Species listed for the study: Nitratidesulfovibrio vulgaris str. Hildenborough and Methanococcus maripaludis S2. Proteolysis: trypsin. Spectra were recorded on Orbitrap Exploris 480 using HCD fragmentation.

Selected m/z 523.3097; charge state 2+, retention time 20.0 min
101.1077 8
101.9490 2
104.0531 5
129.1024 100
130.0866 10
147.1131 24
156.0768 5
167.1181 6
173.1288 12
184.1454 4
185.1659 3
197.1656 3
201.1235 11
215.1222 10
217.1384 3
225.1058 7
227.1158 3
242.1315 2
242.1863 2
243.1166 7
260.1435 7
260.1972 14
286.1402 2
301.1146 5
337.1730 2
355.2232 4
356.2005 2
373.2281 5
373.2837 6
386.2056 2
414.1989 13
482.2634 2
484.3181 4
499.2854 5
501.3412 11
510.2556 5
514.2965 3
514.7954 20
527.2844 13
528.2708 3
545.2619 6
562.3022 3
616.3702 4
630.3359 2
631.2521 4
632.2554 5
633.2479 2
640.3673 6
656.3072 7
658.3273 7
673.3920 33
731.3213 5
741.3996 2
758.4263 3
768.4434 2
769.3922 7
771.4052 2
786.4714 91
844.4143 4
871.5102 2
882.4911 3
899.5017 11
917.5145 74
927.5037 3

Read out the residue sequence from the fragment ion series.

Charge 2+ and m/z 523.3097 put the neutral mass of the precursor at 1044.605 Da.

Reading from the C-terminal end, the y series starts at water plus a proton (19.018):
y1 147.1131: +128.0953 = K
y2 260.1972: +113.0841 = L/I
y3 373.2837: +113.0865 = L/I
y4 501.3412: +128.0575 = Q
y5 616.3702: +115.0290 = D
y6 673.3920: +57.0218 = G
y7 786.4714: +113.0794 = L/I
y8 917.5145: +131.0431 = M
From the final y ion to the whole peptide (MH+): 128.10 = K

b series from the N-terminal end, starting value H+ (1.007):
b2 260.1435: +259.1362 = a gap that fits K + M (order open)
b3 373.2281: +113.0846 = L/I
b? 899.5017: +526.2736 = a stretch that the mass alone does not identify
Remaining mass between the last b ion and MH+ - H2O: 128.10 = K

Matched peptide: KMLGDQLLK. Calculated mass: 1044.600 Da. Telling L from I takes more than these masses.

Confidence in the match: high
Explained peaks:
101.1077,a1
104.0531,imm. M
129.1024,y1-H2O
130.0866,y1-NH3
147.1131,y1
242.1315,b2-H2O
242.1863,y2-H2O
243.1166,b2-NH3
260.1435,b2
260.1972,y2
286.1402,LGD internal
301.1146,GDQ internal
337.1730,b6^2
355.2232,b3-H2O
356.2005,b3-NH3
373.2281,b3
373.2837,y3
414.1989,LGDQ internal
484.3181,y4-NH3
501.3412,y4
514.2965,prec-H2O^2
514.7954,prec-NH3^2
616.3702,y5
656.3072,b6-NH3
673.3920,y6
769.3922,b7-NH3
786.4714,y7
871.5102,a8
882.4911,b8-NH3
899.5017,b8
917.5145,y8